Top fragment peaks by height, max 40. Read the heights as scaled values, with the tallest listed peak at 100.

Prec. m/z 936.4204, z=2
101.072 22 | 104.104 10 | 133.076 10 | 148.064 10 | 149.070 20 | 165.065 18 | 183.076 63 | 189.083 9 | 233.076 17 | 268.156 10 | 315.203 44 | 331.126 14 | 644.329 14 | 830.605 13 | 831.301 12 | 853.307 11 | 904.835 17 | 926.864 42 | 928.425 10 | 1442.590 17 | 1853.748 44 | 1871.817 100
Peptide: DSQVQAGSHQTTDSDPAK
Confidence: 60%
Peak annotations:
101.072,imm. Q
315.203,y3
331.126,b3
1442.590,b14

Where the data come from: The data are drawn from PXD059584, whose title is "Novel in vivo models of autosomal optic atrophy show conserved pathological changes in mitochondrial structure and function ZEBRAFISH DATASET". Sample species: Danio rerio. Sample details: material: larval heads. Digestion was done with trypsin. Acquisition instrument: Q Exactive. Fragment m/z values are singly charged equivalents where a charge could be assigned, and as recorded otherwise.